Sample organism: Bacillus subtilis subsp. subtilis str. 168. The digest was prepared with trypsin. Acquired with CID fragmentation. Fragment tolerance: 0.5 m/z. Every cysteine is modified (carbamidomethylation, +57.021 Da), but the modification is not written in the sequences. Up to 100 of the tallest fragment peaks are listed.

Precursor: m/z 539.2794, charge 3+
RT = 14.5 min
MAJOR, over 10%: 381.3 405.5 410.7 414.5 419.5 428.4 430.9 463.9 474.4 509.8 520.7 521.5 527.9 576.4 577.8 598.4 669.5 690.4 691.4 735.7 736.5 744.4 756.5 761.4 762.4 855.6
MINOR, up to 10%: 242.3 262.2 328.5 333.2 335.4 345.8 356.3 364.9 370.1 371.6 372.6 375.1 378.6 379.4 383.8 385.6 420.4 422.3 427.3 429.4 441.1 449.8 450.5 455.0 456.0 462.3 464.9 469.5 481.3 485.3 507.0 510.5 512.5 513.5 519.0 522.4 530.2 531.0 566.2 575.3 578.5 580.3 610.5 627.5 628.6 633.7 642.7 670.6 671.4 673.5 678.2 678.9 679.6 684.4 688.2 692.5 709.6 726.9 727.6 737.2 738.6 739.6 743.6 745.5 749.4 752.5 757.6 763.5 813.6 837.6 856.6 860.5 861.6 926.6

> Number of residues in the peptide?
The peptide has 15 residues.

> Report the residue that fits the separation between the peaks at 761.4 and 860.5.
Here the gap is 99.1, a match for valine (V) with its residue mass of 99.1.

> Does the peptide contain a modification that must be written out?
None to report.

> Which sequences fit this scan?
* IKQVEASVANNEADK, 0.99

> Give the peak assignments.
- y7, 761.4
- y6, 690.4
- b9^2, 463.9
- b8^2, 428.4
- b8-H2O^2, 419.5
- b14^2, 735.7
- y7 13C, 762.4
- y7^2, 381.3
- y6 13C, 691.4
- b8, 855.6
- b6, 669.5
- y8^2, 430.9
- b7, 756.5
- y9^2, 474.4
- y5, 576.4
- y7-NH3, 744.4
- y10^2, 509.8
- b5, 598.4
- b11^2, 577.8
- b9-H2O^2, 455.0
- b13^2, 678.2
- b12^2, 642.7
- b7 13C, 757.6
- y7-NH3 13C, 745.5
- y4, 462.3
- y8, 860.5
- b6 13C, 670.6
- b8 13C, 856.6
- b4, 469.5
- y2, 262.2
- b9, 926.6
- y8 13C, 861.6
- b2, 242.3